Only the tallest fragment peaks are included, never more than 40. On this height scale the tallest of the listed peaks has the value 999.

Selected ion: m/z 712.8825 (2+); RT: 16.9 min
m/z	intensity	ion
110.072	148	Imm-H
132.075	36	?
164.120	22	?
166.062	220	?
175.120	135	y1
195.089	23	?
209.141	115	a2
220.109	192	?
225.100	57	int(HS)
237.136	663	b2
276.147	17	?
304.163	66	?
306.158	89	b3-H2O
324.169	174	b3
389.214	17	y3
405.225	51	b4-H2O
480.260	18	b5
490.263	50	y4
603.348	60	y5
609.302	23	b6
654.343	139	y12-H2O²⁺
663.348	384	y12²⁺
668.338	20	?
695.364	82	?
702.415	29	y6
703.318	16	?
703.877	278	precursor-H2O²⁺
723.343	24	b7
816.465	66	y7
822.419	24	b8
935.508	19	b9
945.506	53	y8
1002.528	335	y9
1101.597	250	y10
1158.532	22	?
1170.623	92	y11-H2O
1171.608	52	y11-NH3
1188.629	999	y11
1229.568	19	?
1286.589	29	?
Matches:
- VHSVGENVITVDR - very high, 99%
PTMs: none
Elemental formula: C60H101N19O21
Calculated mass: 1423.7419 Da
Explained intensity: 85%
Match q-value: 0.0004
From protein: Uncharacterized protein YrrD, contains PRC-barrel domain (SAMN02745219_00764, A0A1M6CUK1)
Position in protein: 58-70

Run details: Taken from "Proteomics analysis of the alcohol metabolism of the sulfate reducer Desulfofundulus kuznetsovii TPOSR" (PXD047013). Organism: Desulfofundulus sp. TPOSR. Sample conditions: strain: TPOSR (DSM 110707); genome: GCF_011393055.1; material: cells; treatment: methanol (20 mM) as electron donor; time: mid-exponential phase. Digestion: trypsin. Precursors were fragmented using HCD; instrument: Orbitrap Exploris 480.